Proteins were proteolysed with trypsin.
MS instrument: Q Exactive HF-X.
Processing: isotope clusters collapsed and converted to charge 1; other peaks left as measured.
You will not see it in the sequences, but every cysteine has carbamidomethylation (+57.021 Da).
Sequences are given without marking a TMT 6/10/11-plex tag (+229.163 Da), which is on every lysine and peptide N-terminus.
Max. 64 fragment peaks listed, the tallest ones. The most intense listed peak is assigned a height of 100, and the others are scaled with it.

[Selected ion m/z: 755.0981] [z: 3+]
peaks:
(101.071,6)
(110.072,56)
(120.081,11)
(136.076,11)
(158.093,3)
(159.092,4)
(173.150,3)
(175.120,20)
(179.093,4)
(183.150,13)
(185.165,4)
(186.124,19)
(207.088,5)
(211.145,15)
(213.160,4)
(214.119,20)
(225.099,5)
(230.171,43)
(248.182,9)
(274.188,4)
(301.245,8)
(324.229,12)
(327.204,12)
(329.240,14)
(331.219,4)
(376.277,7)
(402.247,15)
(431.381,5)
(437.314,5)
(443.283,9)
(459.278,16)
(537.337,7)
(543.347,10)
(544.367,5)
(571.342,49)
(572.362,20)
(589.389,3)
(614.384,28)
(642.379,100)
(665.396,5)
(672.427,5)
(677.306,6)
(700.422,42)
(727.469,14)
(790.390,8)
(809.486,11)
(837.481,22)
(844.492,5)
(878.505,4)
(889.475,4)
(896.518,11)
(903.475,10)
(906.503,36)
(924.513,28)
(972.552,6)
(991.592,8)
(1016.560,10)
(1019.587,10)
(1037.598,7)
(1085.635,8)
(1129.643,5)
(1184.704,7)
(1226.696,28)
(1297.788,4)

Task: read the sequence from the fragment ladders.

The neutral mass calculated from the precursor m/z 755.0981 and charge 3+ is 2262.272 Da.

The y ladder begins at 19.018 (water plus a proton) and is read from the C-terminus:
y1 175.120: +156.102 = R
y3 402.247: +227.127 = a gap that could be A + R, or L/I + N, or Q + V
y5 677.306: +275.059 = a gap that could be C(+57.02) + D
y6 790.390: +113.084 = L/I
y7 903.475: +113.085 = L/I
y8 1016.560: +113.085 = L/I
y9 1129.643: +113.083 = L/I
y10 1226.696: +97.053 = P
End of the y ladder to MH+: 1036.58 = an unresolved gap

The b-ion series, read from the N-terminus, with a start of 1.007 (one proton):
b1 331.219: +330.212 = T with the terminal +229.16
b2 459.278: +128.059 = Q
b3 572.362: +113.084 = L/I
b4 700.422: +128.060 = Q
b5 837.481: +137.059 = H
b6 924.513: +87.032 = S
b7 1037.598: +113.085 = L/I

Combined: TQLQHSLPLLLL(275.059 Da)(227.127 Da)R. These steps give only the mass of each gap. Leu and Ile weigh the same, so both are written L.

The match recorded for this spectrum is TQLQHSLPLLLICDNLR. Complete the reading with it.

C(cam)D accounts for the 275.059 gap (calc. 275.058).
NL accounts for the 227.127 gap (calc. 227.127).
Peptide mass: 2262.272 Da (calculated).

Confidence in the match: 99%
Peak assignments: 110.072 imm(H), 230.171 cleaved tag, 700.422 b4, 906.503 b6-H2O, 924.513 b6, 1226.696 y10, 837.481 b5, 175.120 y1, 572.362 b3, 459.278 b2, 402.247 y3, 324.229 internal-LPL, 896.518 a6, 809.486 a5, 1019.587 b7-H2O, 903.475 y7, 1016.560 y8, 790.390 y6, 1037.598 b7, 101.071 imm(Q), 677.306 y5, 672.427 a4, 544.367 a3, 437.314 internal-LPLL, 1129.643 y9, 331.219 b1, 158.093 y1-NH3